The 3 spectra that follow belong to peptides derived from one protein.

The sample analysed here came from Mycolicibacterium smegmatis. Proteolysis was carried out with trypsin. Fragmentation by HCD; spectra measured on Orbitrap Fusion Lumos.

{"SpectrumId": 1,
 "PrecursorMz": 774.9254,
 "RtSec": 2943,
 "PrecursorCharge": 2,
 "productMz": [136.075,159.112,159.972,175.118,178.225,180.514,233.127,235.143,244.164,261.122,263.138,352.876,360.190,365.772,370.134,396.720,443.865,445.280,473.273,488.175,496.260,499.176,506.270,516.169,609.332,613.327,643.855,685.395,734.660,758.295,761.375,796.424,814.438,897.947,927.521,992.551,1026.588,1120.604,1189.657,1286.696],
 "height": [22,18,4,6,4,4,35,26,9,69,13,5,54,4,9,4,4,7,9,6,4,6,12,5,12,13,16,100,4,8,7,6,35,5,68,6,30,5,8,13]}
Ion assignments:
y1 +R: 175.118
y7: 685.395
y8 +E: 814.438
y9 +I: 927.521
y10 +V: 1026.588
y11 +Y: 1189.657
y12 +P: 1286.696
y12^2: 643.855
b2 +YV: 263.138
b3 +P: 360.190
y8-18: 796.424
a2: 235.143
int PY-28: 233.127
int PY: 261.122
int PYVI: 473.273
immonium Y: 136.075
Call: YVPYVIEPAAGLTR (99%)

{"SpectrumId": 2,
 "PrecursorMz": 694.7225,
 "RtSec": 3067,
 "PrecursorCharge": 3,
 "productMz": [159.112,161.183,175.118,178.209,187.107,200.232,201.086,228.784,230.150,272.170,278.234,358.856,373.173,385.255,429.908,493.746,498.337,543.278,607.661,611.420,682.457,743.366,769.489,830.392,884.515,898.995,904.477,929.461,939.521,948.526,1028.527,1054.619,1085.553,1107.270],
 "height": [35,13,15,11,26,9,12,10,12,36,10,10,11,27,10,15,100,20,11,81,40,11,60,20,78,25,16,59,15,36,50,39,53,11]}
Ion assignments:
y1 +R: 175.118
y2 +P: 272.170
y3 +L: 385.255
y4 +I: 498.337
y5 +I: 611.420
y6 +A: 682.457
y7 +S: 769.489
y8 +D: 884.515
y10 +GL: 1054.619
y17^2: 898.995
y18^2 +V: 948.526
b2 +SV: 187.107
b8: 830.392
b9 +V: 929.461
b10 +V: 1028.527
b11 +G: 1085.553
b11^2: 543.278
y18-18^2: 939.521
a2: 159.112
Call: SVVTGRDDVVGLDSAIILPR (99%)

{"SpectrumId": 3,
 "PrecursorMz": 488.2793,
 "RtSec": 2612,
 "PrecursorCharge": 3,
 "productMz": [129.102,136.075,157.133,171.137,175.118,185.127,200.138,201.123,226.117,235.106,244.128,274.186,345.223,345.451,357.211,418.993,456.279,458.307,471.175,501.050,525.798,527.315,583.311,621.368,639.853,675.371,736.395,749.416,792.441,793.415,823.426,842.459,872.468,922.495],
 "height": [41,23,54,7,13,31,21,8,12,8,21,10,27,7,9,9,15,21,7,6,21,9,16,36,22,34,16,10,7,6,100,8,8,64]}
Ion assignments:
y1 +R: 175.118
y2 +V: 274.186
y3 +A: 345.223
y4 +L: 458.307
y5 +Y: 621.368
y6 +D: 736.395
y7 +S: 823.426
y8 +V: 922.495
y9^2 +K: 525.798
y10^2 +D: 583.311
y11^2 +I: 639.853
y12^2 +A: 675.371
b2 +IA: 185.127
b8: 842.459
a2: 157.133
int DK: 244.128
int IDK: 357.211
int IDKV: 456.279
immonium Y: 136.075
Call: IAIDKVSDYLAVR (99%)

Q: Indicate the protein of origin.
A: Glycine--tRNA ligase (glyS, A0R0R9).

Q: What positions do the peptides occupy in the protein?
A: SVVTGRDDVVGLDSAIILPR (52-71), YVPYVIEPAAGLTR (316-329), IAIDKVSDYLAVR (445-457).

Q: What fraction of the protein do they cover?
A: Of the 461 residues in the protein, the peptides cover 47, or 10%.